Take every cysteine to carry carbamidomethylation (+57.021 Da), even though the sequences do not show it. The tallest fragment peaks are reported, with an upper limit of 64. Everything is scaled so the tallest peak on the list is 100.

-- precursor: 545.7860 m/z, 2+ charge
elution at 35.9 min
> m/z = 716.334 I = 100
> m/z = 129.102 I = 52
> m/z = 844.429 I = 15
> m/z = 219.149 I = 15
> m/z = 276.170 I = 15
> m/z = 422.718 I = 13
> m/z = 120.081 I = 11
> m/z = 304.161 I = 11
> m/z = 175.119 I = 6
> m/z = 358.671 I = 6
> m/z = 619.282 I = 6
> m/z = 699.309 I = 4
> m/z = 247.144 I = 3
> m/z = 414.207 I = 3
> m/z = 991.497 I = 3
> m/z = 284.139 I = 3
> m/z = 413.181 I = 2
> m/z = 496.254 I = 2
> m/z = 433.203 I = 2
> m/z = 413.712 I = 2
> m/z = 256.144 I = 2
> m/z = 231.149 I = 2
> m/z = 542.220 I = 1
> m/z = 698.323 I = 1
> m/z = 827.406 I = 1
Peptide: VFKPWEER 0.99
Mods: none | Molecular formula: C52H75N13O13 | Theoretical neutral mass: 1089.5607 Da | Precursor error: -3.0 ppm | Explained intensity: 81% | Backbone bonds with an ion: 7 of 7 | Protein's organism: Homo sapiens
Marked peaks: 175.12 -> y1 +R, 304.16 -> y2 +E, 433.20 -> y3 +E, 619.28 -> y4 +W, 716.33 -> y5 +P, 358.67 -> y5(2+), 844.43 -> y6 +K, 422.72 -> y6(2+), 991.50 -> y7 +F, 496.25 -> y7(2+), 247.14 -> b2 +VF, 698.32 -> y5-H2O, 699.31 -> y5-NH3, 827.41 -> y6-NH3, 413.71 -> y6-H2O(2+), 414.21 -> y6-NH3(2+), 219.15 -> a2, 256.14 -> int PW-CO, 276.17 -> int FK, 284.14 -> int PW, 413.18 -> int PWE, 542.22 -> int PWEE, 120.08 -> F immonium

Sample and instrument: Origin (species): Homo sapiens. The fragments were produced by HCD.